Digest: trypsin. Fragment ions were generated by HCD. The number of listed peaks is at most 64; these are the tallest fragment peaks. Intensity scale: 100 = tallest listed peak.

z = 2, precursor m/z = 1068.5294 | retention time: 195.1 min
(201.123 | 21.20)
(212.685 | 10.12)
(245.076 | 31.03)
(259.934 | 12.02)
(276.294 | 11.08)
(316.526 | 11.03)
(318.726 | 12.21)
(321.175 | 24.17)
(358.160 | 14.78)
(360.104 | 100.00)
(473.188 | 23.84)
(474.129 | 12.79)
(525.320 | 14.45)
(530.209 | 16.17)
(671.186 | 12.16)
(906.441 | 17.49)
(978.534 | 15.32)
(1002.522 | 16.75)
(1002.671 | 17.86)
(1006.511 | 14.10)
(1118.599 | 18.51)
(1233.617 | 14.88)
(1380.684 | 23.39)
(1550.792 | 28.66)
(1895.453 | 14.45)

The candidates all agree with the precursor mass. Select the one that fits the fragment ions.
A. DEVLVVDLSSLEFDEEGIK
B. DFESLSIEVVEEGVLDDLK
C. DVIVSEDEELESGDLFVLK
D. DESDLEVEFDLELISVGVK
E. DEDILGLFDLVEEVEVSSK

Best fit: E

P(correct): 99%
Labelled peaks:
321.175	y3 +SSK
906.441	y8
1118.599	y10 +LV
1233.617	y11 +D
1380.684	y12 +F
1550.792	y14 +GL
245.076	b2 +DE
360.104	b3 +D
473.188	b4 +I
358.160	internal EDI